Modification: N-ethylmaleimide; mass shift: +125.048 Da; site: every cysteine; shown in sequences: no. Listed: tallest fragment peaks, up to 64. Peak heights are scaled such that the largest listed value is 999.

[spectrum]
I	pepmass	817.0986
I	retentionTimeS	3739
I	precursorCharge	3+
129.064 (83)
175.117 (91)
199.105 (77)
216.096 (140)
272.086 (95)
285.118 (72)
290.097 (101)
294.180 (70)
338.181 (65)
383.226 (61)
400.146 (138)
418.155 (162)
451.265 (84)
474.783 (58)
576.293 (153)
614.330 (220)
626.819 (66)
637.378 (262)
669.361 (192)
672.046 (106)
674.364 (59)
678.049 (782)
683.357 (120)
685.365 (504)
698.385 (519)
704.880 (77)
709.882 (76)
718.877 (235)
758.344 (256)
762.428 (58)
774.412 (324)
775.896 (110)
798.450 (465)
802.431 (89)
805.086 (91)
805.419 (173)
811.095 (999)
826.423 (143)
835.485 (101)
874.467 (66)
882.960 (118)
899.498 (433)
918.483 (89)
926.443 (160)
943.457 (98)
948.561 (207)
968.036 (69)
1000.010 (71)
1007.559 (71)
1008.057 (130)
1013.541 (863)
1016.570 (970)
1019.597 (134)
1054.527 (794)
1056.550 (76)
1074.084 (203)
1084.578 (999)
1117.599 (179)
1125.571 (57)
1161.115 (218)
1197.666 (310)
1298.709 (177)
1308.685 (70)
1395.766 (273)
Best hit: GASSDPSRPAKPTIANTLAYIYR, 99%
Modified residues: none
Molecular formula: C108H173N31O34
Monoisotopic mass: 2448.2761 Da
Precursor mass error: -0.9 ppm
Cleavages seen: 19 of 22
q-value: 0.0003
Order taken from the database: G1-A2, S7-R8, P9-A10
Fragment ions: 129.06: b2, 175.12: y1, 199.11: internal PT, 216.10: b3, 272.09: internal SSD-H2O, 285.12: b4-H2O, 290.10: internal SSD, 338.18: y2, 383.23: internal PTIA, 400.15: b5-H2O, 418.16: b5, 451.27: y3, 576.29: b12++, 614.33: y4, 626.82: b13++, 637.38: internal PSRPAK, 683.36: b14++, 685.37: y5, 698.39: y12++, 709.88: b15-H2O++, 718.88: b15++, 758.34: b8, 762.43: y13++, 774.41: y21+++, 775.90: b16++, 798.45: y6, 811.10: prec-H2O+++, 826.42: b17++, 882.96: b18++, 899.50: y7, 918.48: b19++, 926.44: b10, 968.04: y17++, 1000.01: b20++, 1007.56: y18-H2O++, 1008.06: y18-NH3++, 1013.54: y8, 1016.57: y18++, 1054.53: b11, 1056.55: b21++, 1074.08: y19++, 1084.58: y9, 1117.60: y20++, 1161.12: y21++, 1197.67: y10, 1298.71: y11, 1395.77: y12

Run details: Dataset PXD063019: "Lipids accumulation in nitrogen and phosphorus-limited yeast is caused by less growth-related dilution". The study's record names Yarrowia lipolytica and Rhodotorula toruloides. Recorded for this sample: strain: IFO0880; material: cells; method: label-free data-dependent acquisition, Orbitrap Fusion Lumos. Cleavage enzyme: trypsin. Fragmentation mode: HCD.